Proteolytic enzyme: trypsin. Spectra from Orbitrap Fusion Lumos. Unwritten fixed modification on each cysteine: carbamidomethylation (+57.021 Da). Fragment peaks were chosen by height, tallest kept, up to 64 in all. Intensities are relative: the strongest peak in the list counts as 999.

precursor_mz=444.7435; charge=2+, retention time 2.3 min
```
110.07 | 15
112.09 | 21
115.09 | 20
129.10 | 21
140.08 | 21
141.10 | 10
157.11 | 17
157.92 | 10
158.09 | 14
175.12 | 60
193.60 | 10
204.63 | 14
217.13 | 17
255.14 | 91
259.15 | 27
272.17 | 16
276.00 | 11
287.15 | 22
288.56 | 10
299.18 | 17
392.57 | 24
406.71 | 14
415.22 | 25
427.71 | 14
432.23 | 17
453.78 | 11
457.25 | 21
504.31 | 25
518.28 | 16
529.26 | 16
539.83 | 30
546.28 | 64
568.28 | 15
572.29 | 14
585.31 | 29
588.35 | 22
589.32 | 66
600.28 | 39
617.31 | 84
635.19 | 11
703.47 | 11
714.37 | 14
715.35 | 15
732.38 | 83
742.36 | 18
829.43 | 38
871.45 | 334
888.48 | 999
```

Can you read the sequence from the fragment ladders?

The precursor appears at m/z 444.7435 with charge 2+; its neutral mass is 887.472 Da.

y-ion series, C-terminus onward, starting at 19.018 (water plus a proton):
y1 175.12: +156.10 = R
y2 272.17: +97.05 = P
y4 457.25: +185.08 = tentatively A + N, or G + Q, order unknown
y5 585.31: +128.06 = Q
y6 732.38: +147.07 = F
MH+ - last y ion: 156.10 = R

Series: b; read from: N-terminus; start: a proton (1.007):
b? 432.23: +431.22 = a gap that this step does not resolve
b? 546.28: +114.05 = N
b? 617.31: +71.03 = A
b? 714.37: +97.06 = P
From: last b ion; to: whole peptide (MH+ - H2O); difference: 156.10 = R

Spectrum assigned to RFQNAPR (calc. 887.473 Da).

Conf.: very high, 99%
Annotated peaks: 888.48 [parent]; 255.14 [y2-NH3]; 617.31 [b5]; 732.38 [y6]; 589.32 [a5]; 546.28 [b4]; 175.12 [y1]; 600.28 [b5-NH3]; 585.31 [y5]; 287.15 [b2-NH3]; 457.25 [y4]; 112.09 [imm R-NH3]; 157.11 [y1-H2O]; 432.23 [b3]; 272.17 [y2]; 518.28 [a4]; 529.26 [b4-NH3]; 715.35 [y6-NH3]; 568.28 [y5-NH3]; 158.09 [y1-NH3]; 714.37 [b6]